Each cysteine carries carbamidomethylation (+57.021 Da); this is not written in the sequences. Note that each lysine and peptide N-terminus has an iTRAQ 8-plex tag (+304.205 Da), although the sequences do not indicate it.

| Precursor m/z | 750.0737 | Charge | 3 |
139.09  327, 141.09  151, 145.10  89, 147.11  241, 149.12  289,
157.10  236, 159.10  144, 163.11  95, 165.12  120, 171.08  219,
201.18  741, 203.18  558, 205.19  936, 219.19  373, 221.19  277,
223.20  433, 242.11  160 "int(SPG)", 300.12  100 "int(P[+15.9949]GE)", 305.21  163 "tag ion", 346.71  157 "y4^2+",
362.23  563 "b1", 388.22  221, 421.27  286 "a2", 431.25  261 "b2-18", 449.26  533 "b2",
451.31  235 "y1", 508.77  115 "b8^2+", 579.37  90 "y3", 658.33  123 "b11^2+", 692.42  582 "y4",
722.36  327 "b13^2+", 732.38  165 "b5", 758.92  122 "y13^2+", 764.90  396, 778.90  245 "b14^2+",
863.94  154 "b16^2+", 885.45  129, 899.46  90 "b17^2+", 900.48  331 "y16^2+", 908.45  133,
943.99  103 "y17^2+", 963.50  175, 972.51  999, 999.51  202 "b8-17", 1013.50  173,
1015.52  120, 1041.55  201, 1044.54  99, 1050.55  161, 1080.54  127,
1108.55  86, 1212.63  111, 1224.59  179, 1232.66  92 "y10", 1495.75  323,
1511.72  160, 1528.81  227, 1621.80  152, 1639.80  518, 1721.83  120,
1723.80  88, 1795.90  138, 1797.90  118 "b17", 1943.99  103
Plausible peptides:
#1 GSPGEAGRP[+15.9949]GEAGLP[+15.9949]GAK [0.70]
#2 none of these [0.30]

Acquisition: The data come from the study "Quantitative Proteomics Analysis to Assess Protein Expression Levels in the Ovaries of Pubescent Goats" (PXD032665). Derived from Capra hircus. Sample conditions: strain: Anhui white goat; material: ovary; itraq mix: prepubertal and pubertal ovaries. The proteins were cleaved with trypsin. Instrument for these spectra: Q Exactive HF.